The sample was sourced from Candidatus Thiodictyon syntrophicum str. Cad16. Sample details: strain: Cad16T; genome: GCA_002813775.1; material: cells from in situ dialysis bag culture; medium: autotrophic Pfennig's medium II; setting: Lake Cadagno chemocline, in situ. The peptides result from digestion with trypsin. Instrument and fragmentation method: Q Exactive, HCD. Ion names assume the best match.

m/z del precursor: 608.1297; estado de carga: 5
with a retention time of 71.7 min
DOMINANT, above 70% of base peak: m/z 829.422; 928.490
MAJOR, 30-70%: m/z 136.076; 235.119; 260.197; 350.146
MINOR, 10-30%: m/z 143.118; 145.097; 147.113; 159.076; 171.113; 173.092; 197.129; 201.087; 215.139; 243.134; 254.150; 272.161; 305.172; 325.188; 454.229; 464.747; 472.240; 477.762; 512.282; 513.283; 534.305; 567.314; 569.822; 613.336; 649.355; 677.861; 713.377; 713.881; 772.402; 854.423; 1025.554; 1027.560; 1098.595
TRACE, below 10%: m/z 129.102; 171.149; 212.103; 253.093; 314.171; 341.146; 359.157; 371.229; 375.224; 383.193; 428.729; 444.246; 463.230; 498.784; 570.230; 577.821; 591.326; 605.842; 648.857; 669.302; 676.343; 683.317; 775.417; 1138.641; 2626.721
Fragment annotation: y(1) +K (147.113); y(2) +I (260.197); y(3) +D (375.224); y(4) +H (512.282); y(5)(2+) +P (305.172); y(6) +Y (772.402); y(7) +G (829.422); y(8) +V (928.490); y(8)(2+) (464.747); y(9) +V (1027.560); y(10) +A (1098.595); b(2) +LG (171.113); b(3) +T (272.161); b(5) +AE (472.240); y(1)-18 (129.102); y(5)-18 (591.326); b(3)-18 (254.150); b(4)-18 (325.188); b(5)-18 (454.229); b(6)-18 (567.314); b(9)-18 (854.423); a(2) (143.118); a(5) (444.246); int TA-28 (145.097); int GT (159.076); int TA (173.092); int AE (201.087); int EI-28 (215.139); int HP (235.119); int EI (243.134); int HD (253.093); int AEI (314.171); int PHD (350.146); int GTAE (359.157); int SALV (371.229); int PHDI (463.230); immonium Y (136.076)
Proposed sequence: LGTAEIESALVLHPHVAEAAVVGYPHDIK - 90%
Theoretical neutral mass: 3035.6080 Da
Backbone bonds with an ion: 13 of 28
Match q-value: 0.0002
From protein: Acetyl-coenzyme A synthetase (acsA, A0A2K8UFN0)
Location: 527-555
Precursor neutral mass: 3035.612 Da
Residues whose order the peaks leave open: L1-G2, A4-E5, I6-A19